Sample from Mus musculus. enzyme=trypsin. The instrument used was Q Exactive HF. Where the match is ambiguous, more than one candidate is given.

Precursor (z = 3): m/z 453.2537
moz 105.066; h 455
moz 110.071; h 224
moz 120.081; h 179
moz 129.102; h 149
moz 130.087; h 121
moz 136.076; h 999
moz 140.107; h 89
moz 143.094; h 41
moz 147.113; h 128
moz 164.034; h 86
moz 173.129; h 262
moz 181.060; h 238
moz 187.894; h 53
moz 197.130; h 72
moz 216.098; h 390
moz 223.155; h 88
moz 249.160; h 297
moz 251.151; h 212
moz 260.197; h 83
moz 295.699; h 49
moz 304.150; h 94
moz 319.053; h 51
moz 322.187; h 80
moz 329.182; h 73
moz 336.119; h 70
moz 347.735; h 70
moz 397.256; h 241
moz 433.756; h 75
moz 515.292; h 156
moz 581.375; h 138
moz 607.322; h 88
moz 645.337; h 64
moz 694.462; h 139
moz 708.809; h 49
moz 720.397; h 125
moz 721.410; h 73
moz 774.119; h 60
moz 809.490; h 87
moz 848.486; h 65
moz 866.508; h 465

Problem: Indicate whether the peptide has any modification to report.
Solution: Yes, this peptide carries propionylation on K8.

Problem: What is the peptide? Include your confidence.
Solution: SQLYGDLK(prop)HLK
Confidence in the match: 90%

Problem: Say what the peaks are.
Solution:
immonium H	110.071
y1-18	129.102
y1-17	130.087
immonium Y	136.076
y1	147.113
b2	216.098
internal-HL-28	223.155
internal-HL	251.151
y2	260.197
internal-K(prop)H	322.187
b3	329.182
internal-YGD	336.119
y5^2	347.735
y3	397.256
y7^2	433.756
y8^2	515.292
y4	581.375
y5	694.462
y6	809.490
y7	866.508